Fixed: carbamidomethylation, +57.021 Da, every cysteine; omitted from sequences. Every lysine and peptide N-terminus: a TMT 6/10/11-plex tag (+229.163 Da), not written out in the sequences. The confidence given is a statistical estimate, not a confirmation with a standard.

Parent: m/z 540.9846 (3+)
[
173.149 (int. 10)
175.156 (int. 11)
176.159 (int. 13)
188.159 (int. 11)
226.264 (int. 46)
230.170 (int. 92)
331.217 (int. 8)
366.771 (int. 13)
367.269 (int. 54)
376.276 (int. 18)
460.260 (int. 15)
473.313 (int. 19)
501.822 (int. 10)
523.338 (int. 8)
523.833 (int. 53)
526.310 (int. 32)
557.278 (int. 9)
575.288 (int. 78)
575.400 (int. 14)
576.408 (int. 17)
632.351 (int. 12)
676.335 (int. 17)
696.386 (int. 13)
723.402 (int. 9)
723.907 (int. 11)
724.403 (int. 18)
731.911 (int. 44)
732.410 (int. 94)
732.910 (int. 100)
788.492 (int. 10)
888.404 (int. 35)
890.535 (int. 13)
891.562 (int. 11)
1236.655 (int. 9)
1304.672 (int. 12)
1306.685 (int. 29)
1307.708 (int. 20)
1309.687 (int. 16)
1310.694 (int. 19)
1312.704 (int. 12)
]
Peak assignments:
whole tag: 230.170
b1: 331.217
y2^2: 367.269
y1: 376.276
b2: 460.260
y4^2: 473.313
y5^2: 523.833
b3-H2O: 557.278
b3: 575.288
b4: 676.335
b6: 888.404
Match: TEDTPDKK
Probability: 99%
Other candidates: none close
Modifications: only the fixed ones; From protein: Nuclear pore complex protein Nup50 (NUP50, Q9UKX7); Location: 243-250; Taxon: Homo sapiens; Neutral mass: 1619.932 Da

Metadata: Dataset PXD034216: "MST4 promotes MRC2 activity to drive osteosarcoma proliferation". Sample origin: Homo sapiens. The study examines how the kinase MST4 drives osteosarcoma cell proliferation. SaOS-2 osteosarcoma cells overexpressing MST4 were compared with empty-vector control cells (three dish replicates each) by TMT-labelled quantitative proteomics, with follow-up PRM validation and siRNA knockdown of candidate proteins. Sample conditions: strain: SaOS-2; material: osteosarcoma cells; tmt mix: MST4 overexpression and empty vector control, three replicates each. The protease used was trypsin. Spectra were recorded on Orbitrap Fusion using HCD fragmentation.